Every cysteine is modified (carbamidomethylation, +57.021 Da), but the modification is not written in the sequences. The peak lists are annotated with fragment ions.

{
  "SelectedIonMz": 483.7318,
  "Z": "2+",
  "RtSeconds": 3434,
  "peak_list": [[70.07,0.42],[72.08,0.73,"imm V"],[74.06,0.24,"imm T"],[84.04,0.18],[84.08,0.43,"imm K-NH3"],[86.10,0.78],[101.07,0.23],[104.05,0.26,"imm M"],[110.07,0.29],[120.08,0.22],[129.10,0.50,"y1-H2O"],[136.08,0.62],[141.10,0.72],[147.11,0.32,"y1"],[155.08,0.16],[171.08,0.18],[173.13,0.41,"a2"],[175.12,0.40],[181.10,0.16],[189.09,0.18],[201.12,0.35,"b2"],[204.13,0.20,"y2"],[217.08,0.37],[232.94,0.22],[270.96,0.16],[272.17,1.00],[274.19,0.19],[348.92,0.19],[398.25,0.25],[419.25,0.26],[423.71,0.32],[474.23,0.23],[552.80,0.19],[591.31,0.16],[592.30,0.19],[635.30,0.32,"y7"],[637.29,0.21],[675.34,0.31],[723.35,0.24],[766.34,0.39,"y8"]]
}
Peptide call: VTMSAGTDGK [0.90]
Modified residues: none
Elemental formula: C38H67N11O16S
Precursor error: +0.3 ppm
Bond coverage: 4 of 9
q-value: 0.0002
Order taken from the database: V1-T2, S4-D8

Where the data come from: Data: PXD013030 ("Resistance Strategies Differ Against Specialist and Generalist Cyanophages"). Experimental condition: organism: Synechococcus; treatment: cyanophage infection. Digestion enzyme: trypsin. Acquisition details: instrument Q Exactive, fragmentation HCD.